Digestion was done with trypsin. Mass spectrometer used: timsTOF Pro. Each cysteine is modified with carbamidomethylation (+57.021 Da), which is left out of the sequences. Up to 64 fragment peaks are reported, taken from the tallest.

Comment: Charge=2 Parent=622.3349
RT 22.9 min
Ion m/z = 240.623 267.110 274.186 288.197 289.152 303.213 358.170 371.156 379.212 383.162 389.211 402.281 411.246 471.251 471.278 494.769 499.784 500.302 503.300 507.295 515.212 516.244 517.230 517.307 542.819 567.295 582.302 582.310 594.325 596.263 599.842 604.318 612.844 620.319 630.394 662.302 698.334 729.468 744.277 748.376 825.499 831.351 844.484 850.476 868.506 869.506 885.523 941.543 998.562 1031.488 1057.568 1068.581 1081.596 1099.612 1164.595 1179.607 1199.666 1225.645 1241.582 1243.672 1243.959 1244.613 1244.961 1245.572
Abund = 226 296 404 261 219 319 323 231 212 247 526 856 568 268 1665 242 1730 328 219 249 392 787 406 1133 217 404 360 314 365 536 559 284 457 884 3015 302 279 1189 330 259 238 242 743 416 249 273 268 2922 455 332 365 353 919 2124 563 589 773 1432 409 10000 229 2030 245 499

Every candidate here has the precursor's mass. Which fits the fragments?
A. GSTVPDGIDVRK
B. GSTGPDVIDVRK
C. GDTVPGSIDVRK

Answer: B, GSTGPDVIDVRK.

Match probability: 0.99
Assignments:
303.21: y(2)
371.16: int(TGPD)
402.28: y(3)
471.28: y(8)++
499.78: y(9)++
515.21: b(6)
517.31: y(4)
596.26: b(7)-H2O
630.39: y(5)
729.47: y(6)
844.48: y(7)
941.54: y(8)
998.56: y(9)
1081.60: y(10)-H2O
1099.61: y(10)
1243.67: p